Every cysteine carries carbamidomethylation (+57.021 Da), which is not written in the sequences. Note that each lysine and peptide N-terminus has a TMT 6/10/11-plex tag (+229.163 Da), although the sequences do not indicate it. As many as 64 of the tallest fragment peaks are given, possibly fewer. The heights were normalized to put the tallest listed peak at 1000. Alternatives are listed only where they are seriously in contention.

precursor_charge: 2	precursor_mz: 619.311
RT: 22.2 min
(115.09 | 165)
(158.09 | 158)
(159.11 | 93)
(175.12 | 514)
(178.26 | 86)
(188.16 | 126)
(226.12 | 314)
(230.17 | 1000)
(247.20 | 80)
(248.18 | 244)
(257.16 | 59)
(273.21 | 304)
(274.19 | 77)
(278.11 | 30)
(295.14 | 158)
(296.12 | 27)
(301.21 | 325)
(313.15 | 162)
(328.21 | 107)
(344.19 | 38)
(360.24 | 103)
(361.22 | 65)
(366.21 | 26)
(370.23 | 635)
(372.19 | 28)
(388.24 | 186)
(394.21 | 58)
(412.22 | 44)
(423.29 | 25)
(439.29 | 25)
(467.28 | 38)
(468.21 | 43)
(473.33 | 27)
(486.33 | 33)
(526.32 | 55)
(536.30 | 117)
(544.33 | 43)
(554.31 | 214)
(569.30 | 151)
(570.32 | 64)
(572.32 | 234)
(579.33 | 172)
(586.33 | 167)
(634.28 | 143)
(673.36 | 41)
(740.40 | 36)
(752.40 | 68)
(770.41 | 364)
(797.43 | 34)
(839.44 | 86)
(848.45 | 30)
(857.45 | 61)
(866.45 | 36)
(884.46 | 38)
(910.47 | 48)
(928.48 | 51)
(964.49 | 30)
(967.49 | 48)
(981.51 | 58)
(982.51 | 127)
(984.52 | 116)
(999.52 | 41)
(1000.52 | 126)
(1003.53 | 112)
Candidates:
  AS(ph)PSPQSVR (prob. 0.99)
Modified residues: phosphorylation on S2
Molecular formula: C46[13C]4H86N14[15N]O19P
Backbone bonds with an ion: 7 of 8
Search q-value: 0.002
Protein match: Serine/arginine repetitive matrix protein 1 (SRRM1, Q8IYB3)
Protein positions: 737-745
Neutral mass: 1236.607 Da
Cleavage: one end was not made by the enzyme
Labelled peaks:
| m/z | ion |
|---|---|
| 230.17 | tag ion |
| 370.23 | b2-H3PO4 |
| 175.12 | y1 |
| 770.41 | y7 |
| 301.21 | b1 |
| 226.12 | internal-PQ |
| 273.21 | a1 |
| 554.31 | b4-H3PO4 |
| 586.33 | y5 |
| 313.15 | internal-SPQ |
| 158.09 | y1-NH3 |
| 295.14 | internal-SPQ-H2O |
| 569.30 | y5-NH3 |
| 634.28 | b4-H2O |
| 839.44 | y8-H3PO4 |
| 274.19 | y2 |
| 752.40 | y7-H2O |
| 361.22 | y3 |
| 570.32 | parent-H3PO4++ |
| 257.16 | y2-NH3 |
| 412.22 | internal-PQSV |
| 468.21 | b2 |
| 673.36 | y6 |
| 467.28 | b3-H3PO4 |
| 344.19 | y3-NH3 |
| 866.45 | b7-H3PO4 |

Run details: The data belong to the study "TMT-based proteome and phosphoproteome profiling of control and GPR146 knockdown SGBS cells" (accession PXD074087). Sample from Homo sapiens. Sample details: strain: SGBS; material: preadipocyte cells; extract: TiO2-enriched phosphopeptides; multiplexed conditions: control and GPR146 knockdown, 3 replicates each. Digestion enzyme: trypsin. Fragment spectra were generated by HCD and measured on Orbitrap Fusion Lumos.